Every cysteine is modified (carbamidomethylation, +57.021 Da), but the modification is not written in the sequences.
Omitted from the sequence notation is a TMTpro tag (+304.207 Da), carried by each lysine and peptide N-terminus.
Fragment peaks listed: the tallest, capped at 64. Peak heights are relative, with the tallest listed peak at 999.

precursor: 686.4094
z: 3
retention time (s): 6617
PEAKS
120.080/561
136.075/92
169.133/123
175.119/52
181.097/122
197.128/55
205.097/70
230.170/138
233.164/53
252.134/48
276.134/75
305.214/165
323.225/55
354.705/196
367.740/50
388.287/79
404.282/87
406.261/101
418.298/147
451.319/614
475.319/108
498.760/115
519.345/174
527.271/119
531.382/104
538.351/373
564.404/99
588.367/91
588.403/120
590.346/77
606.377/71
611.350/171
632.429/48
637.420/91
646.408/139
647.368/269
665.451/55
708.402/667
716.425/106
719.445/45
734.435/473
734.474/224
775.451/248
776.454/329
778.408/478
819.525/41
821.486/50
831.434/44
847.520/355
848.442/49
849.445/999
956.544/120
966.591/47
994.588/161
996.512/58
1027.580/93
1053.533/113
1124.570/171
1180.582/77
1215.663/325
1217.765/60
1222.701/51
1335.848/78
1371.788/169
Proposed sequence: TLSQLFIDTPVSK (99%)
Mods: only the fixed ones
Theoretical neutral mass: 2056.2065 Da
Intensity explained: 35%
Bonds covered: 11 of 12
Protein match: Polycystin-2 (Pkd2, O35245)
Residues: 250-262
Taxon: Mus musculus
Order not fixed by the main ion series: I7-D8
Explained peaks: 120.080 (imm F), 305.214 (whole tag), 367.740 (y4²⁺), 406.261 (b1), 451.319 (y1), 519.345 (b2), 538.351 (y2), 588.367 (b3-H2O), 606.377 (b3), 637.420 (y3), 716.425 (b4-H2O), 734.435 (b4), 734.474 (y4), 819.525 (a5), 847.520 (b5), 966.591 (a6), 994.588 (b6), 1222.701 (b8)
Likely interfering peptide: VADGMAFGALLPCK/3 at m/z 686.72, with 475.319 (b2), 590.346 (b3), 611.350 (y2), 647.368 (b4), 708.402 (y3), 778.408 (b5), 821.486 (y4), 849.445 (b6), 996.512 (b7), 1053.533 (b8), 1124.570 (b9)

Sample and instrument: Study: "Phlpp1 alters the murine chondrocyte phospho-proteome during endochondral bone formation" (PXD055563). The analysed material came from Mus musculus. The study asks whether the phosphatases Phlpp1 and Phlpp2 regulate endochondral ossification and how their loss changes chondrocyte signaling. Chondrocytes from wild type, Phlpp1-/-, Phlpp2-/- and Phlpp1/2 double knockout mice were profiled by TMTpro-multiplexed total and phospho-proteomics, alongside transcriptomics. Conditions of this sample: material: chondrocytes; extract: total protein (unenriched); fraction: 05. Digested with trypsin. Data acquired on Orbitrap Fusion Lumos.